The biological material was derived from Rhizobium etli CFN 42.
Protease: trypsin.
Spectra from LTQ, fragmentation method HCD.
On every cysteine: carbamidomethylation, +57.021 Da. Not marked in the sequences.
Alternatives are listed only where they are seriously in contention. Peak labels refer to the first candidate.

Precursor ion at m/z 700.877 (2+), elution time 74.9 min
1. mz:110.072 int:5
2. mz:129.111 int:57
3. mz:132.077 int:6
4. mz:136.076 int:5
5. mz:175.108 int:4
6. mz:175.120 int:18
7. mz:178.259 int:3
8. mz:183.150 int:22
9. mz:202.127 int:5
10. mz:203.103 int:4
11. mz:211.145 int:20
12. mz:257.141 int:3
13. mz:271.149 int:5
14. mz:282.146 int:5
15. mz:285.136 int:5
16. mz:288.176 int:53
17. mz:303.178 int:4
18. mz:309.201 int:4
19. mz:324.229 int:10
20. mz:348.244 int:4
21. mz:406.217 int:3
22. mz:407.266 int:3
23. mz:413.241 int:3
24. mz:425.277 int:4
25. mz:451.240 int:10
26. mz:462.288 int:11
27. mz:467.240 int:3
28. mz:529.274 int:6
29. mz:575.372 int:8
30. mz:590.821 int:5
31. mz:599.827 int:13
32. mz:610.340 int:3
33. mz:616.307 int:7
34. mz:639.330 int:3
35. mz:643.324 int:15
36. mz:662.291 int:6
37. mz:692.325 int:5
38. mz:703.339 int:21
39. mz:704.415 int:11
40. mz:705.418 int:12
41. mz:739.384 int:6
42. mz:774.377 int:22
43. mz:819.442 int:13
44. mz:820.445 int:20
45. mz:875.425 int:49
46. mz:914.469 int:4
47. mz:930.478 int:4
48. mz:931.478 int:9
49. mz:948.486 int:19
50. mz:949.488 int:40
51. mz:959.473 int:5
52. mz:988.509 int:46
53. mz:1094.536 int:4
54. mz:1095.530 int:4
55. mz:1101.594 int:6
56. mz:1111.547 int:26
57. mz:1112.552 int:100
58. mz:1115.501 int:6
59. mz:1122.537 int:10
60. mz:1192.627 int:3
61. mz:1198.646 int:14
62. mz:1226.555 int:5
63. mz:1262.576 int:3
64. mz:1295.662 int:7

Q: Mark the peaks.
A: {"a2": 175.108, "y1": 175.120, "b2": 203.103, "b3-H2O": 282.146, "y3": 303.178, "internal-PIL": 324.229, "b4": 413.241, "internal-TPIL": 425.277, "y5": 529.274, "y12-H2O++": 590.821, "y12++": 599.827, "y6": 616.307, "y7": 703.339, "y8": 774.377, "y9": 875.425, "y10": 988.509, "y11": 1101.594, "y12": 1198.646}

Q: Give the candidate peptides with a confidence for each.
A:
  TTPILTASSPEGAR 0.99